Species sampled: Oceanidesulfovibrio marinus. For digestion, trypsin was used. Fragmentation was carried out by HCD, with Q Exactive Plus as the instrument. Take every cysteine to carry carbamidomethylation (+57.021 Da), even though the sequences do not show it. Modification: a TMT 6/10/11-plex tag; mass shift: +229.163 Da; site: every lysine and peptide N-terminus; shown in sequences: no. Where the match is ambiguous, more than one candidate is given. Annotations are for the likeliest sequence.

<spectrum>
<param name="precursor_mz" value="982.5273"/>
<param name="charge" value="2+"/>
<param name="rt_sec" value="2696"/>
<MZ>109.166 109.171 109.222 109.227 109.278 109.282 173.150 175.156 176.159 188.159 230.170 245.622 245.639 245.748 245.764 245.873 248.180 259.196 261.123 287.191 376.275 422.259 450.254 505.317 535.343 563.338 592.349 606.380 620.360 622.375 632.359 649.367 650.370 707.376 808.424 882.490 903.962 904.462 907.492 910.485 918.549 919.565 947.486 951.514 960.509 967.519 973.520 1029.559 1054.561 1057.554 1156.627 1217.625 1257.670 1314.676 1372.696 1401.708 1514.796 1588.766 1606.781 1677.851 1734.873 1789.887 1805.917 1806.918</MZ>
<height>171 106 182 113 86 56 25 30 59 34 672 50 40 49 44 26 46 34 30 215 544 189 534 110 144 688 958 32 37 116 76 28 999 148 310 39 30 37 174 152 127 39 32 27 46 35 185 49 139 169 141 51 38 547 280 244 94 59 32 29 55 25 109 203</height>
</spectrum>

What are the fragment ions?
230.170 cleaved tag; 259.196 a1; 261.123 internal PY; 287.191 b1; 376.275 y1; 422.259 a2; 450.254 b2; 505.317 y2; 535.343 a3; 563.338 b3; 592.349 y3; 622.375 a4; 632.359 b4-H2O; 650.370 b4; 707.376 y4; 808.424 y5; 882.490 a6; 907.492 y6; 910.485 b6; 973.520 precursor-H2O++; 1029.559 a7; 1054.561 y7; 1057.554 b7; 1156.627 b8; 1217.625 y8; 1257.670 b9; 1314.676 y9; 1372.696 b10; 1401.708 y10; 1514.796 y11; 1588.766 b12; 1677.851 y12

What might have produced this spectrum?
  GYLSPYFVTDSEK: 99%

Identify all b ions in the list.
b1, b2, b3, b4, b6, b7, b8, b9, b10 and b12.

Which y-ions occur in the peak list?
y1, y2, y3, y4, y5, y6, y7, y8, y9, y10, y11 and y12.

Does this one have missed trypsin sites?
No, none.

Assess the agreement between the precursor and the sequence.
Using the theoretical m/z of 982.5245, one obtains an error of +2.9 ppm.